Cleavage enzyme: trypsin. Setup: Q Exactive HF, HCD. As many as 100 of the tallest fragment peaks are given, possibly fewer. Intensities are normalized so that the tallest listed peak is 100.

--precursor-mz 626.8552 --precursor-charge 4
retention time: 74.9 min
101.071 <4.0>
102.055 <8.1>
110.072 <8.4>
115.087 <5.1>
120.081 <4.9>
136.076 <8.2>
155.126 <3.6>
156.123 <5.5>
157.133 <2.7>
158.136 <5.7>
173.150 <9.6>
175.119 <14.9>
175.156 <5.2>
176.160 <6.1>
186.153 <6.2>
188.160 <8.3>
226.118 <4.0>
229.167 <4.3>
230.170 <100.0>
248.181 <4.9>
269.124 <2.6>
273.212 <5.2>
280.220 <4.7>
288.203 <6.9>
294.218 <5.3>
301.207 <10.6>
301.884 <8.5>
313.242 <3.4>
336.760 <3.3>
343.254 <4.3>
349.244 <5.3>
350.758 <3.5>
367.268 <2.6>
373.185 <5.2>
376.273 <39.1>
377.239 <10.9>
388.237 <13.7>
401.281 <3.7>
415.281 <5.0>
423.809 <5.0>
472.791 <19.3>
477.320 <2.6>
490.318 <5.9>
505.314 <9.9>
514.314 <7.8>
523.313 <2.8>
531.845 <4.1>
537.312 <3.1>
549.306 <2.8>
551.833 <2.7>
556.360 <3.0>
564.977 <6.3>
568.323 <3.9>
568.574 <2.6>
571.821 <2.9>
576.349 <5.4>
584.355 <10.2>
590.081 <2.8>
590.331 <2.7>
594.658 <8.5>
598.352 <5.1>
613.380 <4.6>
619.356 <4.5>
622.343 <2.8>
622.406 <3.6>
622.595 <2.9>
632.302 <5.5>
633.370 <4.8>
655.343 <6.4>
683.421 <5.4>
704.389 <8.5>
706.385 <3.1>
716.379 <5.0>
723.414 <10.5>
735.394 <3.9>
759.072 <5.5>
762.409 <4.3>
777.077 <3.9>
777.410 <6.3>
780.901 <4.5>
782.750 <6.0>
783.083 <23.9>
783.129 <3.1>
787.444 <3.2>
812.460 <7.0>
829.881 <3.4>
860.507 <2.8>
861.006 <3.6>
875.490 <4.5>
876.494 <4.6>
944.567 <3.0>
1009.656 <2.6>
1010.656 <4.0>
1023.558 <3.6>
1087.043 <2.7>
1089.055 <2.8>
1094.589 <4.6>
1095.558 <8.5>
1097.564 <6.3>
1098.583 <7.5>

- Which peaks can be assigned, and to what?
  376.27 [y1], 388.24 [b2], 301.21 [b1], 723.41 [y4], 584.36 [b4], 505.31 [y2], 594.66 [b12^3], 704.39 [y8^2], 102.06 [E immonium], 812.46 [b6], 655.34 [b10^2], 564.98 [y10^3], 576.35 [y3], 683.42 [b5], 273.21 [a1], 598.35 [y6^2], 120.08 [F immonium], 735.39 [y15^3], 706.39 [y14^3], 556.36 [a4], 622.60 [p-17^4], 622.34 [p-18^4], 549.31 [b8^2]

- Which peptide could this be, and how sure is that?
  [TMT6plex]-ASPVVEERPDK[TMT6plex]DFAEK[TMT6plex] (high, 99%)

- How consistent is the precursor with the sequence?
  m/z calculated: 626.8545. Resulting error: +1.0 ppm.